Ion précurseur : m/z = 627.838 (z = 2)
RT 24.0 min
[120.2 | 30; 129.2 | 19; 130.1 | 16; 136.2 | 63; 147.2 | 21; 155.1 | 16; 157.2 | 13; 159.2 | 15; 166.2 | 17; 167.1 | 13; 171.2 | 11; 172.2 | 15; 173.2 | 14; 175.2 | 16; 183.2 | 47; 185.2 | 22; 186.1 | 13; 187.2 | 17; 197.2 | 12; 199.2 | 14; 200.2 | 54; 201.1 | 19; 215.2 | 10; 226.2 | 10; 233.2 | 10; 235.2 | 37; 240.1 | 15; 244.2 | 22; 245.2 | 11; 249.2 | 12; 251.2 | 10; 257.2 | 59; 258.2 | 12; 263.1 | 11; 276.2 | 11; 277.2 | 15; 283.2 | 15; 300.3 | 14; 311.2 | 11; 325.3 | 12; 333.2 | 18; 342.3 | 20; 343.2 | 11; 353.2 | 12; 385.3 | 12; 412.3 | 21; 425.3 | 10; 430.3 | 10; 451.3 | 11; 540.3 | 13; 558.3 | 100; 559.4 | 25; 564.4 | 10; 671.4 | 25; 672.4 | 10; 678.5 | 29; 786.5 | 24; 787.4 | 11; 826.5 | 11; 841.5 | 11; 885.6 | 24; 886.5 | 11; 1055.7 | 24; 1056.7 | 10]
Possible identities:
1) AQGLVDLPGAGEK, secure, 99%
Modified residues: none | Formula: C54H91N15O19 | Explained intensity: 45% | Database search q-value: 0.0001 | Source protein: Eukaryotic translation initiation factor 5B (408556, A0A7M7GQQ5) | Position in protein: 283-295 | Neutral mass: 1253.661 Da | Stretches of unproven order: A1-Q2, P8-A10
Interpreted peaks: 558.3 y6; 257.2 b3; 200.2 b2; 183.2 b2-NH3; 671.4 y7; 559.4 y6 isotope; 1055.7 y11; 786.5 y8; 885.6 y9; 147.2 y1; 342.3 a4; 333.2 y3; 172.2 a2; 240.1 b3-NH3; 540.3 y6-H2O; 353.2 b4-NH3; 886.5 y9 isotope; 451.3 b5-H2O; 276.2 y2; 787.4 y8 isotope; 1056.7 y11 isotope; 672.4 y7 isotope

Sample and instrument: The sample material stems from Apis mellifera. The sample: material: hemocytes; extract: cell-surface tryptic shaving peptides. enzyme=trypsin. Fragment spectra were generated by HCD and measured on Orbitrap Exploris 240. Fragment masses are of low resolution, good to about 0.5 m/z.